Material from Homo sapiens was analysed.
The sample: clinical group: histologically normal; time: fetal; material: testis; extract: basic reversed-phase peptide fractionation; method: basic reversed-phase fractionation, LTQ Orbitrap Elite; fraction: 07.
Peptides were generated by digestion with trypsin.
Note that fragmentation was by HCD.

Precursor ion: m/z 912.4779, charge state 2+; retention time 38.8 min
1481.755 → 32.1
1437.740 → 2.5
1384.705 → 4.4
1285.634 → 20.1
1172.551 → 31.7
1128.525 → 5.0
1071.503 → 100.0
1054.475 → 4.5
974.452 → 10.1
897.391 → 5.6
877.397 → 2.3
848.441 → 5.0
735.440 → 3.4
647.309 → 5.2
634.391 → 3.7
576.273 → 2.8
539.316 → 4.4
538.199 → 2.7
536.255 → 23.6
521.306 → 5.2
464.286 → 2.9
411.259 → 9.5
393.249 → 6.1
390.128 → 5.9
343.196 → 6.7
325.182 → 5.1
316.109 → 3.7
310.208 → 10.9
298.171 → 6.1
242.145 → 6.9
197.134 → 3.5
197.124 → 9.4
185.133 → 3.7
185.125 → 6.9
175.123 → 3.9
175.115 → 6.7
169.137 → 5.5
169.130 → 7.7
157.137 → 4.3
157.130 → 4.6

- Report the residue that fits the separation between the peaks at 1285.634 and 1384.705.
  Delta = 99.071; match: valine (V) (residue mass 99.068).

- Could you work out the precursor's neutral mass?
  (m/z − 1.00728) × 2 = 1822.941 Da.

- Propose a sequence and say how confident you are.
  ALGTPVLTPPTEAASQDR
How sure: 99%

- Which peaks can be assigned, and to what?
  1071.503 y10, 1481.755 y14, 1172.551 y11, 536.255 y10^2, 1285.634 y12, 974.452 y9, 411.259 internal-TPVL, 343.196 b4, 647.309 y6, 521.306 b6-H2O, 325.182 b4-H2O, 1054.475 y10-NH3, 1384.705 y13, 539.316 b6, 634.391 b7-H2O, 735.440 b8-H2O, 576.273 y5, 877.397 y8

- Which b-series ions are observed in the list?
  b4 and b6.

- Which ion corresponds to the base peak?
  The ion y10 accounts for m/z 1071.503: the last 10 residues (PPTEAASQDR), charge 1+.

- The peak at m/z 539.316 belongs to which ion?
  m/z 539.316, ion b6, the first 6 residues (ALGTPV), charge 1+.

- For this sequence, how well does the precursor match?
  The expected m/z is 912.4785, making the error -0.7 ppm.